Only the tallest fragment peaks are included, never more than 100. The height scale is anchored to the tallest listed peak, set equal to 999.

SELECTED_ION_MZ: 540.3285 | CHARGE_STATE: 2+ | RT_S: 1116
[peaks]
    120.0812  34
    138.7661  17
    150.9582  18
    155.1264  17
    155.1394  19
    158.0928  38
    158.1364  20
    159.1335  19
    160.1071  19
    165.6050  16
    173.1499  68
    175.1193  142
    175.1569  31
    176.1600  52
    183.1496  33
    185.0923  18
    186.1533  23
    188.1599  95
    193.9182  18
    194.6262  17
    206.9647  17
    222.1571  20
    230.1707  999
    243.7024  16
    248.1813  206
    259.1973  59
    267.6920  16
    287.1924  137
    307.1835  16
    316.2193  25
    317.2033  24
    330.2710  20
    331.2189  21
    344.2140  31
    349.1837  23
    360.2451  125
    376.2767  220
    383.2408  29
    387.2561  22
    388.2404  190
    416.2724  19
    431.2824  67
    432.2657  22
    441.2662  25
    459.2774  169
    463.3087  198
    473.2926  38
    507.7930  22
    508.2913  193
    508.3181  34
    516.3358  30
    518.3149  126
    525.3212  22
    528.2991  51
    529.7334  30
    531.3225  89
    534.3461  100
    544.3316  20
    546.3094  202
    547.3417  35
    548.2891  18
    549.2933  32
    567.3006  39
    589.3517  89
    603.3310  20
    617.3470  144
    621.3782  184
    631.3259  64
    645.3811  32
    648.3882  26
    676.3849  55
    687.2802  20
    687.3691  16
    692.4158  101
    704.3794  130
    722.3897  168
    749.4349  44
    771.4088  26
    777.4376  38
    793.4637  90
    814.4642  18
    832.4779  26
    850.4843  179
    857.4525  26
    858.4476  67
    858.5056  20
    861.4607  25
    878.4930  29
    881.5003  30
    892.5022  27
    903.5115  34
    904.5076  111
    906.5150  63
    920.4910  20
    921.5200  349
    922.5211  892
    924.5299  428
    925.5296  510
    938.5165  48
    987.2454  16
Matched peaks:
376.2767	y1 +K[TMT6plex]
463.3087	y2 +S
534.3461	y3 +A
621.3782	y4 +S
692.4158	y5 +A
388.2404	b2 +[TMT6plex]-AS
459.2774	b3 +A
546.3094	b4 +S
617.3470	b5 +A
704.3794	b6 +S
516.3358	y3-H2O
441.2662	b3-H2O
528.2991	b4-H2O
360.2451	a2
431.2824	a3
518.3149	a4
589.3517	a5
676.3849	a6
531.3225	precursor-H2O^2+
230.1707	whole tag
Interpretation: [TMT6plex]-ASASASK[TMT6plex], 98%
Modifications: a TMT 6/10/11-plex tag on the N-terminus and a TMT 6/10/11-plex tag on K7
Molecular formula: C40[13C]8H84N10[15N]2O15
Calculated monoisotopic mass: 1078.6388 Da
Mass error: +3.4 ppm
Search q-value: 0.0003
Order not fixed by the main ion series: A1-S2

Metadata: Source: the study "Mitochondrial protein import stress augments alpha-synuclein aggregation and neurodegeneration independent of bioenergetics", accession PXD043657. The sample comes from Mus musculus. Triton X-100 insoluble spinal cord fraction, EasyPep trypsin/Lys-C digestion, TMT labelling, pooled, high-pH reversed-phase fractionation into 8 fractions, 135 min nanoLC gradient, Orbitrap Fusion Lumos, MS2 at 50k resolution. Recorded for this sample: material: spinal cord, Triton X-100 insoluble fraction; extract: 0.5% Triton X-100 insoluble fraction. Cleavage enzyme: trypsin. The mass spectrometer was Orbitrap Fusion Lumos.